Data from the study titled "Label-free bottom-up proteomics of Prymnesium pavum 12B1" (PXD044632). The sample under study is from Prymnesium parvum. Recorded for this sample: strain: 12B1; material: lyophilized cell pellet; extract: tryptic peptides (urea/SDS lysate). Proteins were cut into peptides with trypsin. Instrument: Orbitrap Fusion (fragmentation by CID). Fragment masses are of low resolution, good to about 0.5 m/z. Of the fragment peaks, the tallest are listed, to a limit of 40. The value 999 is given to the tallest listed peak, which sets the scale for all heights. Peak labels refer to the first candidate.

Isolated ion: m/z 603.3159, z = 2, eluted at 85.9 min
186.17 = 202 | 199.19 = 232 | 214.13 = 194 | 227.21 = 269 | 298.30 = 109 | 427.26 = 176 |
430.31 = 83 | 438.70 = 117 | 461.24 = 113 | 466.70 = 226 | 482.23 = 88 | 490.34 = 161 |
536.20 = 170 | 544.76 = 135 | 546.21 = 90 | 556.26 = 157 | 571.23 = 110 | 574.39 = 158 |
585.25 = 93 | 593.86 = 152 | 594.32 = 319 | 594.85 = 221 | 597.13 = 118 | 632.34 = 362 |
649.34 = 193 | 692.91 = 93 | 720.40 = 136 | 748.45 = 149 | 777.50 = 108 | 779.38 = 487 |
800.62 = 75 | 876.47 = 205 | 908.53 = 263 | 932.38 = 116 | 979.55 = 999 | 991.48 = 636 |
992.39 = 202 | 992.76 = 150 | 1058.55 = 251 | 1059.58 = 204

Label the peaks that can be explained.
ion	m/z
a2	199.19
b2	227.21
b3	298.30
b4	427.26
y3	461.24
y8++	490.34
b5-H2O	556.26
b5	574.39
p-H2O++	594.32
y5	632.34
y6	779.38
y7	908.53
y8	979.55
b9	1059.58

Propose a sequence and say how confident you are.
LLAEFGNWQK
How sure: near certain, 99%

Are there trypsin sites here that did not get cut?
It has none.